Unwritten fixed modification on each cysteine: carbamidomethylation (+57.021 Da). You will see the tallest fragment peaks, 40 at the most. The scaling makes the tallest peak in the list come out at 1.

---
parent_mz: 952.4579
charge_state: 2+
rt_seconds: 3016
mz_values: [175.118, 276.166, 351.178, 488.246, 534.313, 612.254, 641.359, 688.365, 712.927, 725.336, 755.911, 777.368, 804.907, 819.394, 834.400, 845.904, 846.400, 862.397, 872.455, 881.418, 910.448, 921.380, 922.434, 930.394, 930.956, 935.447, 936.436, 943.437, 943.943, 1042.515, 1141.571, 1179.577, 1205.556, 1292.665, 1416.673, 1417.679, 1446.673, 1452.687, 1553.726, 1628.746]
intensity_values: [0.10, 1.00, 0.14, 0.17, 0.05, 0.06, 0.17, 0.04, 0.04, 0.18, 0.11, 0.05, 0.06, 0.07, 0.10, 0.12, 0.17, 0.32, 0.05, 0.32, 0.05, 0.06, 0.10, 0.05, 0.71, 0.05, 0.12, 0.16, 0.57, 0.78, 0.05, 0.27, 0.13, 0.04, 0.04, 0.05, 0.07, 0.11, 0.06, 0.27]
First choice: [Carbamyl]-VAHTCLHPQESLPDTR, probability 0.99
Modifications: carbamylation on the N-terminus
Calculated mass: 1902.9006 Da
Backbone bonds with an ion: 11 of 15
Protein: Cyclin-T1 (CCNT1, O60563)
Organism: Homo sapiens
Observed mass: 1902.901 Da
Order taken from the database: P8-E10, S11-L12, P13-D14
Peak identities:
y2: 276.166
y9: 1042.515
p-NH3^2+: 943.943
b7: 862.397
y15^2+: 881.418
b14: 1628.746
y10: 1179.577
b6: 725.336
y14^2+ isotope: 846.400
y4: 488.246
b3: 351.178
y14^2+: 845.904
y12: 1452.687
a7: 834.400
y1: 175.118
y13: 1553.726
b5: 612.254
y13^2+: 777.368
b12 isotope: 1417.679
y6: 688.365
b12: 1416.673
y11: 1292.665

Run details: Derived from Homo sapiens. Sample conditions: strain: U2OS; treatment: hydroxyurea; time: 24 h; extract: His10-SUMO-2 conjugate purification (denaturing). Digestion of the proteins employed trypsin. Peptides were fragmented with HCD.